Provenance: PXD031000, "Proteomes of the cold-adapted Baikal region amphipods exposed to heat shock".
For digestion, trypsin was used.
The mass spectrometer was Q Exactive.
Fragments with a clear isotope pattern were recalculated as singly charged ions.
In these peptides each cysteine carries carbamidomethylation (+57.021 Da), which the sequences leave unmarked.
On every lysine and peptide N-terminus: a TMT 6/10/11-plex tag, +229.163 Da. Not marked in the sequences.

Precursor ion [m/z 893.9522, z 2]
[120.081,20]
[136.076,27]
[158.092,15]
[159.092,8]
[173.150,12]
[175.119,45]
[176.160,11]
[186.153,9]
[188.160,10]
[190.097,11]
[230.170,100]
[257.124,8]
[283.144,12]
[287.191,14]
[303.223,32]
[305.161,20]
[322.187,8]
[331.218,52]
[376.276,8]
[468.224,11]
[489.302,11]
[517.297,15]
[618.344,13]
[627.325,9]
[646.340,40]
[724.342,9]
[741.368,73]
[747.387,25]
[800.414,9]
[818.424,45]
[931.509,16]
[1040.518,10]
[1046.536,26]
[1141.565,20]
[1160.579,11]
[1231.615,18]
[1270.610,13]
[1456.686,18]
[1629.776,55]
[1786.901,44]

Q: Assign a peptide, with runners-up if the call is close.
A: TWETAIN[Deamidated]NAAYFR (prob. 99%)

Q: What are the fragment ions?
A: [(120.081, "immonium F"), (136.076, "immonium Y"), (158.092, "y1-NH3+"), (159.092, "immonium W"), (175.119, "y1+"), (230.170, "intact tag"), (257.124, "NAA internal"), (303.223, "a1+"), (305.161, "y2-NH3+"), (322.187, "y2+"), (331.218, "b1+"), (468.224, "y3-NH3+"), (489.302, "a2+"), (517.297, "b2+"), (618.344, "a3+"), (627.325, "y5+"), (646.340, "b3+"), (724.342, "y6-NH3+"), (741.368, "y6+"), (747.387, "b4+"), (800.414, "b5-H2O+"), (818.424, "b5+"), (931.509, "b6+"), (1040.518, "y9+"), (1046.536, "b7+"), (1141.565, "y10+"), (1160.579, "b8+"), (1231.615, "b9+"), (1270.610, "y11+"), (1456.686, "y12+"), (1786.901, "p+")]

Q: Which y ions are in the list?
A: y1, y2, y5, y6, y9, y10, y11 and y12.

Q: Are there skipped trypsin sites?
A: Zero.

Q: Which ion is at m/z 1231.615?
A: At m/z 1231.615 the ion is b9+, which denotes the first 9 residues (TWETAINNA), charge 1+.

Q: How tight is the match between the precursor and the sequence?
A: Expected m/z 893.9517; deviation +0.5 ppm.